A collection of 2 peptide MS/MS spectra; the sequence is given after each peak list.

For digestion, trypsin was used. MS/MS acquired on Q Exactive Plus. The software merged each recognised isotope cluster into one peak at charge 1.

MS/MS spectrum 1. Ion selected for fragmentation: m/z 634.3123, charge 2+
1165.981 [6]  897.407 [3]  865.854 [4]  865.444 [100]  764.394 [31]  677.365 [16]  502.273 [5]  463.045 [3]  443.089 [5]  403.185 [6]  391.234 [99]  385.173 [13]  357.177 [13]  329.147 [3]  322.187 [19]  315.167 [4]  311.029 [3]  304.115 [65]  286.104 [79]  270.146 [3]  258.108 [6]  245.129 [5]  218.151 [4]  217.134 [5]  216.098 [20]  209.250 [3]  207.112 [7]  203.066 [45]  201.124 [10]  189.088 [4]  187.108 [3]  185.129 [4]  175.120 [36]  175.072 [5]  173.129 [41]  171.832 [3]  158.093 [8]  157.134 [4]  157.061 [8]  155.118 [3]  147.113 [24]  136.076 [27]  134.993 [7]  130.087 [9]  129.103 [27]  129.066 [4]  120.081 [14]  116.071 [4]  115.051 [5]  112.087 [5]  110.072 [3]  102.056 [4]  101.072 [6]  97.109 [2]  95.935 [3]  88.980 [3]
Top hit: SDTVTSASQPFK (confidence 0.99)
Peak annotations:
y1	147.113
y3	391.234
y6	677.365
y7	764.394
y8	865.444
b2	203.066
b3	304.115
b4	403.185
y1-18	129.103
y1-17	130.087
b3-18	286.104
b4-18	385.173
a2	175.072
internal TV-28	173.129
internal TS	189.088
internal TV	201.124
internal SQ	216.098
internal PF-28	217.134
internal PF	245.129
immonium Q	101.072
immonium F	120.081

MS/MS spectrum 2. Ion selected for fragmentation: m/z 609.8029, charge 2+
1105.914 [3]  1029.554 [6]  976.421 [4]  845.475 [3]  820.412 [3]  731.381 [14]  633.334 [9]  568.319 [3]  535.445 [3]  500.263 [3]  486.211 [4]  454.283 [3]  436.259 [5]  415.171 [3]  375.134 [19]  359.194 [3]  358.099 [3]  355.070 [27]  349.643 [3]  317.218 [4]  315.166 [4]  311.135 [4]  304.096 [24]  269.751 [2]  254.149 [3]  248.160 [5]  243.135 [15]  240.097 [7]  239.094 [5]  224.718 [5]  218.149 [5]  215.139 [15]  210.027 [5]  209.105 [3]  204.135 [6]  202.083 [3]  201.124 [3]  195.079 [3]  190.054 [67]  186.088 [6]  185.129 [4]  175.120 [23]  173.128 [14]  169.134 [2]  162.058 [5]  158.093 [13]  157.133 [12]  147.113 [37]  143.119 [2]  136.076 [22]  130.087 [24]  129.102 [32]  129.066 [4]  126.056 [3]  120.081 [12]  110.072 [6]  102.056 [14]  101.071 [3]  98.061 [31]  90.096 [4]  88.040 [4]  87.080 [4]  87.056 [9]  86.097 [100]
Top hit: [Acetyl]-M[Oxidation]NALYNHAVK (confidence 0.98)
Peak annotations:
y1	147.113
y3	317.218
y4	454.283
y5	568.319
y6	731.381
y9	1029.554
b1	190.054
b2	304.096
b3	375.134
y1-18	129.102
y1-17	130.087
b2-64	240.097
b3-64	311.135
a1	162.058
internal AL-28	157.133
internal NA-28	158.093
internal AL	185.129
internal NA	186.088
internal HA	209.105
internal YNH	415.171
internal YNHA	486.211
immonium L/I	86.097
immonium N	87.056
immonium H	110.072
immonium Y	136.076